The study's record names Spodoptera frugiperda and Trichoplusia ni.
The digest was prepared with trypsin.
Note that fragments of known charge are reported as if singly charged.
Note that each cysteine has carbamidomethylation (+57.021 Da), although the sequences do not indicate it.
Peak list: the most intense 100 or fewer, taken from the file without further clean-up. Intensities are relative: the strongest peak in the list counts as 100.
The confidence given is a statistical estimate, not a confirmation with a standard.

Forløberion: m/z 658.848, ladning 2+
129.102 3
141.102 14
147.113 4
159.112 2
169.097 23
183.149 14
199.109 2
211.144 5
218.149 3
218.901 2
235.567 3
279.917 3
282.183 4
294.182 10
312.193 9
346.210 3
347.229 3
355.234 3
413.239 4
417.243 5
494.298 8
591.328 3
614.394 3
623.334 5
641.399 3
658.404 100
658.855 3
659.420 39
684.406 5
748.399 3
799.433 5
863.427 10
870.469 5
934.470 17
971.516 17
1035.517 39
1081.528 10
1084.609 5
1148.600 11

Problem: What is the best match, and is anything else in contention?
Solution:
1) APLTADAM[Oxidation]LAQAK (confidence 0.99)

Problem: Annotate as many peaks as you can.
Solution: 147.113 (y1+), 218.149 (y2+), 346.210 (y3+), 417.243 (y4+), 748.399 (y7+), 863.427 (y8+), 934.470 (y9+), 1035.517 (y10+), 1148.600 (y11+), 623.334 (y12++), 169.097 (b2+), 282.183 (b3+), 129.102 (y1-H2O+), 684.406 (y7-CH4SO+), 799.433 (y8-CH4SO+), 870.469 (y9-CH4SO+), 971.516 (y10-CH4SO+), 591.328 (y12-CH4SO++), 1081.528 (b11-H2O+), 141.102 (a2+), 183.149 (int. PL-CO), 211.144 (int. PL), 294.182 (int. PLT-H2O), 312.193 (int. PLT)